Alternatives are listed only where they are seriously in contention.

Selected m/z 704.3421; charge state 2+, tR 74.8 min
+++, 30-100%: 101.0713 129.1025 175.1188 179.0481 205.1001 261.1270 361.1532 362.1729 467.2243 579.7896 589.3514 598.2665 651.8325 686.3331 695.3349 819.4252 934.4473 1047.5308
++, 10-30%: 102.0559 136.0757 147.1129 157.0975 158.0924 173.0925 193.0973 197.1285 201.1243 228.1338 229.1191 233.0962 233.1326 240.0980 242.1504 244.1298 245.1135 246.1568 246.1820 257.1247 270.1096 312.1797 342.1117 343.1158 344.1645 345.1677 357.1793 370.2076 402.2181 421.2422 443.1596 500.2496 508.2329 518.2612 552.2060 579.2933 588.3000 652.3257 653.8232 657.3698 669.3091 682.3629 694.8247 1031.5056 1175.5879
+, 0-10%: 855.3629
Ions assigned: 175.1188: y1 +R, 312.1797: y2 +H, 682.3629: y5 +EQL, 819.4252: y6 +H, 934.4473: y7 +D, 1047.5308: y8 +L, 1175.5879: y9 +Q, 588.3000: y9^2+, 653.8232: y10^2+ +M, 233.0962: b2 +TM, 361.1532: b3 +Q, 855.3629: b7, 158.0924: y1-NH3, 579.2933: y9-H2O^2+, 579.7896: y9-NH3^2+, 205.1001: a2, 695.3349: parent-H2O^2+, 357.1793: int(QLD), 101.0713: immonium Q, 102.0559: immonium E
Possible peptides:
1. TMQLDHEQLHR (confident)
Mods: none
Formula: C58H94N20O19S
Cleavages seen: 9 of 10
Measured neutral mass: 1406.670 Da
Stretches of unproven order: Q8-L9

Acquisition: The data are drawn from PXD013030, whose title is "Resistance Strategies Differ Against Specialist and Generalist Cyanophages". Sample details: organism: Synechococcus; treatment: cyanophage infection. Proteolysis: trypsin. Acquired on Q Exactive with HCD.